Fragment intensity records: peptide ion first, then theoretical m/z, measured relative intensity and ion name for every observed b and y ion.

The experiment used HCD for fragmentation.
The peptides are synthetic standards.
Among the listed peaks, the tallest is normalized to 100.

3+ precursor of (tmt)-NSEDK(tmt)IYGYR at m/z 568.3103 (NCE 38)
514.808 [100] [y6++] 175.119 [65] [y1] 516.790 [64] [b5++]
573.332 [61] [b6++] 675.315 [47] [b4] 683.374 [47] [b8++]
764.906 [40] [b9++] 654.864 [29] [b7++] 572.322 [19] [y7++]
344.213 [17] [b1] 680.359 [17] [y9++] 558.267 [15] [y4]
560.288 [12] [b3] 395.204 [10] [y3] 671.351 [8] [y5]
431.245 [7] [b2] 338.182 [4] [y2] 636.843 [4] [y8++]

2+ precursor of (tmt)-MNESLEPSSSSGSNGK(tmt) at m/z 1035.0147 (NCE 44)
691.328 [100] [b4] 604.296 [87] [b3] 361.211 [58] [b1]
475.254 [50] [b2] 933.455 [50] [b6] 804.412 [40] [b5]
433.297 [38] [y2] 1136.574 [33] [y10] 376.276 [24] [y1]
547.340 [20] [y3] 778.426 [16] [y6] 865.458 [14] [y7]
634.372 [12] [y4] 952.490 [11] [y8] 1039.522 [6] [y9]
1030.508 [4] [b7] 1117.540 [3] [b8]

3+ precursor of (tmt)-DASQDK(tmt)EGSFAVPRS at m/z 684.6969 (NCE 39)
345.197 [100] [b1] 746.352 [82] [b5] 797.909 [66] [b11++]
653.869 [65] [y10++] 688.857 [64] [b9++] 949.474 [61] [y9]
359.204 [56] [y3] 762.391 [44] [b10++] 820.431 [40] [y8]
416.234 [28] [b2] 763.410 [28] [y7] 854.447 [24] [y14++]
458.272 [21] [y4] 503.266 [21] [b3] 616.830 [21] [b7++]
676.378 [19] [y6] 631.325 [18] [b4] 645.341 [16] [b8++]
552.308 [14] [b6++] 818.928 [11] [y13++] 847.443 [11] [b12++]
529.309 [8] [y5] 106.050 [6] [y1]

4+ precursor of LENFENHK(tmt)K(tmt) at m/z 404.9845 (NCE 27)
501.949 [100] [y8+++] 458.935 [97] [y7+++] 557.343 [29] [y5++]
420.920 [28] [y6+++] 492.821 [25] [y4++] 367.270 [21] [y2++]
376.276 [17] [y1] 435.800 [17] [y3++] 243.134 [15] [b2]
630.877 [11] [y6++] 371.898 [7] [y5+++]

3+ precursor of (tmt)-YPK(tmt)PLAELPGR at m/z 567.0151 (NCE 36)
653.906 [100] [y10++] 629.384 [61] [b7++] 393.234 [38] [b1]
852.494 [33] [y8] 442.277 [25] [y4] 424.276 [24] [b3++]
685.926 [24] [b8++] 175.119 [17] [y1] 564.863 [14] [b6++]
329.193 [11] [y3] 529.344 [10] [b5++] 762.963 [10] [b10++]
642.357 [9] [y6] 605.379 [5] [y9++] 571.320 [4] [y5]
755.441 [3] [y7] 1306.804 [2] [y10] 232.140 [1] [y2]
426.751 [1] [y8++] 472.802 [1] [b4++] 490.286 [1] [b2]
734.452 [1] [b9++] 1257.761 [1] [b7] 1370.845 [1] [b8]

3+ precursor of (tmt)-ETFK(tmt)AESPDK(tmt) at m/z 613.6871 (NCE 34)
582.837 [100] [b6++] 376.276 [82] [y1] 732.393 [72] [b9++]
626.353 [60] [b7++] 588.355 [48] [y3] 675.387 [45] [y4]
740.924 [34] [y9++] 246.155 [32] [y2++] 482.797 [28] [b4++]
359.213 [26] [b1] 518.316 [26] [b5++] 690.400 [19] [y8++]
460.260 [11] [b2] 875.467 [10] [y6] 616.866 [9] [y7++]
804.430 [9] [y5] 491.303 [7] [y2] 294.681 [5] [y3++]

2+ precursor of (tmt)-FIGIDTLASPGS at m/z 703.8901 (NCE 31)
260.124 [100] [y3] 1147.656 [34] [b9] 1060.624 [31] [b8]
876.503 [29] [b6] 347.156 [20] [y4] 989.587 [20] [b7]
775.455 [19] [b5] 660.428 [9] [b4] 490.323 [6] [b2]
377.239 [5] [b1] 547.344 [5] [b3] 163.071 [2] [y2]